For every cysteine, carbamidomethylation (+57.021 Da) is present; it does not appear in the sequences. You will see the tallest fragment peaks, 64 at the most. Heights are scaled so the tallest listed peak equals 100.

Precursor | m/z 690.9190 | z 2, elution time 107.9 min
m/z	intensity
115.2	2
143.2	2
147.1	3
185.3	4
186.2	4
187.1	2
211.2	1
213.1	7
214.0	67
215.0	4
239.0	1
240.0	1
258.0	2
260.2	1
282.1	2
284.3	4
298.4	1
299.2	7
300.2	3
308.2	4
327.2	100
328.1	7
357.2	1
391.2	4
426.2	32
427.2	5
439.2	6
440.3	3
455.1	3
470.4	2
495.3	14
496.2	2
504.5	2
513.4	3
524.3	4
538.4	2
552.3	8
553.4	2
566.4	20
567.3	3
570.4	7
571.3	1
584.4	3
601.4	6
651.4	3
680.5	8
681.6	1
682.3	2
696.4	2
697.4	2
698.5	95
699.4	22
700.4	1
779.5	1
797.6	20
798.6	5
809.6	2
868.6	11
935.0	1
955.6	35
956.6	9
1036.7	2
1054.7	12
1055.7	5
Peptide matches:
* (carb)-AVLVSAVPPLMLK 90%
Molecular formula: C64H113N15O16S; Mass error: +1.7 ppm; Share of listed intensity explained: 82%
Annotation:
115.2	2	?
143.2	2	?
147.1	3	y_1
185.3	4	?
186.2	4	a_2
187.1	2	?
211.2	1	?
213.1	7	?
214.0	67	b_2
215.0	4	?
239.0	1	?
240.0	1	?
258.0	2	?
260.2	1	y_2
282.1	2	?
284.3	4	?
298.4	1	?
299.2	7	a_3
300.2	3	?
308.2	4	?
327.2	100	b_3
328.1	7	?
357.2	1	?
391.2	4	y_3
426.2	32	b_4
427.2	5	b_4 iso1
439.2	6	?
440.3	3	?
455.1	3	?
470.4	2	?
495.3	14	b_5-H2O
496.2	2	b_5-H2O iso1
504.5	2	?
513.4	3	b_5
524.3	4	?
538.4	2	?
552.3	8	?
553.4	2	?
566.4	20	b_6-H2O
567.3	3	b_6-H2O iso1
570.4	7	?
571.3	1	?
584.4	3	?
601.4	6	y_5
651.4	3	?
680.5	8	y_6-H2O
681.6	1	y_6-H2O iso1
682.3	2	?
696.4	2	?
697.4	2	?
698.5	95	y_6
699.4	22	y_6 iso1
700.4	1	?
779.5	1	?
797.6	20	y_7
798.6	5	y_7 iso1
809.6	2	?
868.6	11	y_8
935.0	1	?
955.6	35	y_9
956.6	9	y_9 iso1
1036.7	2	?
1054.7	12	y_10
1055.7	5	y_10 iso1

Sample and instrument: The origin of the sample is Methylorubrum extorquens PA1. The sample: strain: PA1; material: bacterial cells. Enzyme: trypsin. MS/MS on Orbitrap Fusion, fragmentation by HCD. Fragments were measured at unit resolution, so match them within 0.5 m/z.